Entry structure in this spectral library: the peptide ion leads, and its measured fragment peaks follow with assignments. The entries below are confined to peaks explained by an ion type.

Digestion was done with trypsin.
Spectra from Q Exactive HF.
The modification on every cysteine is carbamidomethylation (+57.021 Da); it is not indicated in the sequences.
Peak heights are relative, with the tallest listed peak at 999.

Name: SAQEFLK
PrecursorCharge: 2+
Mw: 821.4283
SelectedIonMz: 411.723
moz: [60.045, 84.081, 86.097, 101.071, 120.081, 129.102, 131.081, 147.113, 159.076, 258.108, 260.196, 277.118, 387.166, 405.177, 407.264, 518.298, 536.308, 646.355, 647.338, 664.365, 735.401]
ab: [236, 264, 999, 206, 292, 364, 729, 289, 263, 45, 66, 29, 25, 39, 60, 25, 56, 25, 89, 85, 28]
label: ["a(1)", "Imm-K-NH3", "Imm-L/I", "Imm-Q", "Imm-F", "y(1)-H2O", "a(2)", "y(1)", "b(2)", "QE internal", "y(2)", "EF internal", "QEF-H2O internal", "QEF internal", "y(3)", "y(4)-H2O", "y(4)", "y(5)-H2O", "y(5)-NH3", "y(5)", "y(6)"]
Confidence in the match: firm

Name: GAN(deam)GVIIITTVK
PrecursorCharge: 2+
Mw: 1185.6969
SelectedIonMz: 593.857
moz: [84.081, 86.097, 101.071, 129.102, 147.113, 199.180, 201.123, 215.139, 227.175, 272.124, 301.113, 347.228, 372.187, 382.172, 385.207, 400.182, 448.276, 561.359, 674.443, 787.527, 886.592, 1058.649]
ab: [258, 999, 284, 395, 174, 64, 78, 73, 65, 104, 23, 49, 44, 20, 35, 39, 83, 104, 148, 179, 30, 29]
label: ["Imm-K-NH3", "Imm-L/I", "a(2)", "y(1)-H2O", "y(1)", "II-CO internal", "TV internal", "IT internal", "II internal", "N(deam)GV internal", "b(4)", "y(3)", "a(5)", "b(5)-H2O", "N(deam)GVI internal", "b(5)", "y(4)", "y(5)", "y(6)", "y(7)", "y(8)", "y(10)"]
Confidence in the match: firm

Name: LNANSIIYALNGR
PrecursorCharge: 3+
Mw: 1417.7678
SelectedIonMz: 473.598
moz: [136.076, 175.119, 228.134, 299.171, 346.183, 459.267, 483.219, 500.245, 530.304, 613.330, 693.367, 806.453]
ab: [999, 246, 138, 72, 157, 247, 66, 78, 330, 65, 411, 98]
label: ["Imm-Y", "y(1)", "b(2)", "b(3)", "y(3)", "y(4)", "b(5)-NH3", "b(5)", "y(5)", "b(6)", "y(6)", "y(7)"]
Confidence in the match: firm